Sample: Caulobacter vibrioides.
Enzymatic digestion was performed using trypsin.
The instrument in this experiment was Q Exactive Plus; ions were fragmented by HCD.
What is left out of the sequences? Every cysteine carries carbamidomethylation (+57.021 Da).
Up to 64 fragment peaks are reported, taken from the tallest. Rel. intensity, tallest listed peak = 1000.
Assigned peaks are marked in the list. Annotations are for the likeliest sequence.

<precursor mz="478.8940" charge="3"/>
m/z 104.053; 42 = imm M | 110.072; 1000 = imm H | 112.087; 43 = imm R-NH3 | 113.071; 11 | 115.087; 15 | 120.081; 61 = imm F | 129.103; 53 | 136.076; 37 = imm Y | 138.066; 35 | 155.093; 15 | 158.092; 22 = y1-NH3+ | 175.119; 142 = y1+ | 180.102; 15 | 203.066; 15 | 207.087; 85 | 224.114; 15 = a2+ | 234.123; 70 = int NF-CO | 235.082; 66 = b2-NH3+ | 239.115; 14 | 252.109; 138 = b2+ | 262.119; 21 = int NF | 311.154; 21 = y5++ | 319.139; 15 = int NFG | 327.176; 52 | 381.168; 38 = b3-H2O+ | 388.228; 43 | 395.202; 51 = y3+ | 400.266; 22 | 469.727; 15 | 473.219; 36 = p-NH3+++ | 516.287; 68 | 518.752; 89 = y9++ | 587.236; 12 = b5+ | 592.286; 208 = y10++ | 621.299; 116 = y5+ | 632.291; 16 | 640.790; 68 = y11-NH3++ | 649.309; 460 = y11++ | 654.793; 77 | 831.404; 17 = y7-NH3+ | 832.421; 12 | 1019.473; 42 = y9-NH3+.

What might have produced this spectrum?
HNFGMARPEGYR, 99%

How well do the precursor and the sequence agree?
That is an error of -1.4 ppm, since the calculated m/z is 478.8947.

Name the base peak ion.
m/z 110.072 is imm H: the immonium ion of histidine.

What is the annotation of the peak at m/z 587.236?
Peak at m/z 587.236, assigned b5+: the first 5 residues (HNFGM), charge 1+.

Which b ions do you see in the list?
b2 and b5.